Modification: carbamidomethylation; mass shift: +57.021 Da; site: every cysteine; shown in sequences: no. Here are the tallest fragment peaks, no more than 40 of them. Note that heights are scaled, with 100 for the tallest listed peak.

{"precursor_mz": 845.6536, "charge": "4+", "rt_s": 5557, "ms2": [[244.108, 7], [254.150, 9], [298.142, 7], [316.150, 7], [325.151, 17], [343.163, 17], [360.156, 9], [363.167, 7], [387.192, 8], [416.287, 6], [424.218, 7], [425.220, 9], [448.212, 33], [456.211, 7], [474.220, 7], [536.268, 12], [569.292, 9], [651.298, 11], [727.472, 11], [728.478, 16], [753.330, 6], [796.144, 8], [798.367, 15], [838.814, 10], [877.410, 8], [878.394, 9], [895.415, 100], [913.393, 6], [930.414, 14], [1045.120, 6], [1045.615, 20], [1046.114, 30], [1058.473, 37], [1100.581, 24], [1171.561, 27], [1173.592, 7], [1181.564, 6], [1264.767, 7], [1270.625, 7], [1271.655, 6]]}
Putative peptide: ASLDSINNDPTTQGWFTNFVLYPFDSTSNK (confidence 0.90)
PTMs: none; Molecular formula: C152H219N37O51; Precursor error: +5.1 ppm; Share of listed intensity explained: 62%; Bonds covered: 10 of 29; Precursor neutral mass: 3378.585 Da
Peaks accounted for:
244.11  GW internal
254.15  b3-H2O
298.14  SLD-H2O internal
316.15  SLD internal
360.16  PFD internal
363.17  FTN internal
387.19  b4
448.21  y8 2+
456.21  b5-H2O
474.22  b5
536.27  y5
569.29  b6-H2O
651.30  y6
798.37  y7
877.41  y8-H2O
878.39  y8-NH3
895.42  y8
913.39  b9-NH3
930.41  b9
1058.47  y9
1171.56  y10
1270.63  y11

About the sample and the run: Proteolysis was carried out with trypsin. The peptide ions were fragmented by HCD.